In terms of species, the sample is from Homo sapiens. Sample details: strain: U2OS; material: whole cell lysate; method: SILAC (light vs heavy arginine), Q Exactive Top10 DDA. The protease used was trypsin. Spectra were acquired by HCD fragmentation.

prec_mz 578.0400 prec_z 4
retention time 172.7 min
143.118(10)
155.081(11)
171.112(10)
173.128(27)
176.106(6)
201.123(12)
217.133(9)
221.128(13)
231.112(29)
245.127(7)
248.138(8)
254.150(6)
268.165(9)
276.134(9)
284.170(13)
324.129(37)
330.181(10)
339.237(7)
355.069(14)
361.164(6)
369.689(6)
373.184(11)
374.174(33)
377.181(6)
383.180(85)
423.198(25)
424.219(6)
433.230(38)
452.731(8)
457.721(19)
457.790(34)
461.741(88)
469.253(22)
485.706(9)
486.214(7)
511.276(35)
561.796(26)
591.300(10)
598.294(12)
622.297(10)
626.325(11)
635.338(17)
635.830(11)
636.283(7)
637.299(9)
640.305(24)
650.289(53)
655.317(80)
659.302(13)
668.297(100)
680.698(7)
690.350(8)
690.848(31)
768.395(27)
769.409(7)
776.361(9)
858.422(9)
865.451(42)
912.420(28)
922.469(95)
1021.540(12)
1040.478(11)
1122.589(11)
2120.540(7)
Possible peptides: {"GQ[Deamidated]HVTGSPFQFTVGPLGEGGAHK": "confident"}
Molecular formula: C103H153N29O32 | Monoisotopic mass: 2308.1236 Da | Precursor error: +3.1 ppm | Share of listed intensity explained: 82% | Backbone bonds with an ion: 15 of 22 | Protein: Filamin-B (FLNB, O75369) | Species: Homo sapiens
Peak labels: 143.118 int. LG-CO, 155.081 int. GP, 171.112 int. LG, 173.128 int. VT-CO, 201.123 int. VT, 217.133 int. PF-CO, 245.127 int. PF, 248.138 int. FQ-CO, 254.150 int. VGP, 268.165 int. GPL, 276.134 int. FQ, 284.170 y(2), 324.129 b(3), 373.184 int. PFQ, 374.174 b(8)-H2O++, 377.181 int. QFT, 383.180 b(8)++, 423.198 b(4), 424.219 y(9)-H2O++, 433.230 y(9)++, 452.731 y(10)-H2O++, 461.741 y(10)++, 469.253 y(5), 511.276 y(11)++, 561.796 y(12)++, 598.294 y(6), 626.325 y(13)-H2O++, 635.338 y(13)++, 636.283 b(12)-NH3++, 637.299 y(7)-H2O, 640.305 a(7), 650.289 b(7)-H2O, 655.317 y(7), 668.297 b(7), 690.350 y(14)-H2O++, 690.848 y(14)-NH3++, 768.395 y(8), 865.451 y(9), 912.420 b(9), 922.469 y(10), 1021.540 y(11), 1040.478 b(10), 1122.589 y(12)